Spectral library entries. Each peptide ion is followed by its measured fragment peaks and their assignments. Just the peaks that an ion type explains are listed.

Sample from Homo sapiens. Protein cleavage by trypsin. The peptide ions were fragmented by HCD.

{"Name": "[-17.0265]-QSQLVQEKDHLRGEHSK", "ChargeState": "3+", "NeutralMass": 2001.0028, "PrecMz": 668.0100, "mz_values": [101.071, 110.072, 129.103, 130.086, 147.113, 199.072, 216.098, 216.135, 234.145, 309.120, 327.130, 371.204, 412.218, 440.214, 473.253, 482.261, 595.307, 603.824, 659.331, 659.824, 713.361, 723.863, 732.373, 772.894, 781.903, 963.514, 1078.527], "intensity_values": [22, 55, 78, 18, 14, 8, 9, 9, 22, 90, 100, 8, 10, 22, 8, 16, 7, 9, 10, 8, 9, 29, 17, 9, 17, 17, 10], "ion": ["imm. Q", "imm. H", "y1-H2O", "y1-NH3", "y1", "b2", "internal-SQ", "y2-H2O", "y2", "b3-H2O", "b3", "y3", "a4", "b4", "y8-H2O(2+)", "y8(2+)", "y10-NH3(2+)", "y10(2+)", "y11-H2O(2+)", "y11-NH3(2+)", "y6", "y12-NH3(2+)", "y12(2+)", "y13-H2O(2+)", "y13(2+)", "y8", "y9"]}
Estimated confidence: secure, 99%

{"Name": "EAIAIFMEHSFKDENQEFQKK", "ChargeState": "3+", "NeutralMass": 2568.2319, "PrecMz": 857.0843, "mz_values": [110.072, 120.081, 129.103, 130.087, 147.113, 157.134, 173.093, 183.077, 185.129, 201.088, 225.099, 249.099, 256.166, 261.161, 267.109, 275.209, 276.135, 296.161, 314.172, 332.198, 357.212, 367.199, 385.210, 385.257, 403.271, 480.284, 545.219, 550.336, 679.381, 824.402, 832.906, 921.483, 962.951, 963.446, 1027.487, 1027.974, 1036.485, 1050.525, 1093.028, 1093.525, 1128.539, 1165.554, 1293.642, 1440.715, 1527.749], "intensity_values": [10, 21, 33, 7, 9, 27, 43, 40, 26, 86, 7, 8, 8, 6, 9, 19, 13, 100, 49, 12, 8, 63, 42, 9, 8, 13, 11, 29, 13, 7, 14, 15, 15, 21, 7, 10, 39, 24, 14, 22, 19, 27, 14, 9, 15], "ion": ["imm. H", "imm. F", "y1-H2O", "y1-NH3", "y1", "internal-AI-CO", "a2", "b2-H2O", "internal-AI", "b2", "internal-HS", "internal-EH-H2O", "internal-AIA", "internal-IF", "internal-EH", "y2", "internal-FQ", "b3-H2O", "b3", "internal-AIF", "a4", "b4-H2O", "b4", "y3-H2O", "y3", "b5-H2O", "internal-FMEH", "y4", "y5", "y13-NH3(2+)", "y13(2+)", "y7", "y15(2+)", "y15(2+)+i", "y16-H2O(2+)", "y16-NH3(2+)", "y16(2+)", "y8", "y17(2+)", "y17(2+)+i", "y18(2+)", "y9", "y10", "y11", "y12"]}
Estimated confidence: secure, 99%

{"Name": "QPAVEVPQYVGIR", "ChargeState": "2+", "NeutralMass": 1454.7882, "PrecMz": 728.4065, "mz_values": [136.077, 143.120, 169.099, 171.115, 175.121, 198.126, 201.125, 208.111, 209.094, 226.121, 229.121, 268.168, 279.148, 280.131, 297.159, 300.159, 328.193, 345.229, 378.218, 379.202, 389.187, 397.211, 399.229, 416.744, 444.300, 488.255, 507.262, 508.247, 525.270, 606.334, 624.344, 719.405, 719.906, 735.423, 815.452, 831.445, 832.477, 931.547, 1042.588, 1060.591, 1150.600, 1159.660, 1230.698], "intensity_values": [2, 16, 2, 6, 6, 2, 2, 22, 4, 5, 5, 1, 3, 3, 2, 8, 2, 5, 4, 25, 3, 2, 2, 3, 3, 3, 5, 23, 1, 3, 1, 49, 53, 3, 3, 1, 100, 24, 3, 30, 1, 6, 20], "ion": ["imm. Y", "internal-AV-CO", "internal-PA", "internal-AV", "y1", "a2", "internal-VE-CO", "b2-H2O", "b2-NH3", "b2", "internal-VE", "internal-PAV", "b3-H2O", "b3-NH3", "b3", "internal-AVE", "internal-VEV", "y3", "b4-H2O", "b4-NH3", "internal-PQY", "internal-PAVE", "internal-AVEV", "y7(2+)", "y4", "internal-VPQY", "b5-H2O", "b5-NH3", "b5", "b6-H2O", "b6", "prec-H2O(2+)", "prec-H2O(2+)+i", "y6", "y7-NH3", "b8-H2O", "y7", "y8", "y9-H2O", "y9", "b11-H2O", "y10", "y11"]}
Estimated confidence: secure, 99%

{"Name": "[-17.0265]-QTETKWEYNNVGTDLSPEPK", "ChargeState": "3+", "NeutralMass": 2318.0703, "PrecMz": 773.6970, "mz_values": [102.055, 129.102, 136.075, 147.113, 159.091, 185.092, 201.123, 213.086, 226.153, 229.092, 230.149, 244.165, 278.114, 443.176, 470.260, 553.256, 557.292, 630.761, 639.270, 670.377, 688.807, 739.339, 757.345, 785.403, 886.396, 925.459, 943.472, 1042.547, 1049.445, 1146.465, 1163.497, 1260.517, 1277.538], "intensity_values": [13, 47, 33, 11, 8, 6, 6, 8, 9, 10, 9, 53, 9, 13, 37, 5, 24, 5, 11, 19, 9, 7, 13, 18, 25, 20, 100, 9, 10, 6, 8, 10, 16], "ion": ["imm. E", "y1-H2O", "imm. Y", "y1", "imm. W", "a2", "internal-LS", "b2", "y2-H2O", "internal-NN", "internal-TK", "y2", "internal-YN", "b4", "y4", "b5-H2O", "y5", "b10-NH3(2+)", "b10(2+)", "y6", "b11(2+)", "b6-H2O", "b6", "y7", "b7", "y9-H2O", "y9", "y10", "b8", "b9-NH3", "b9", "b10-NH3", "b10"]}
Estimated confidence: secure, 99%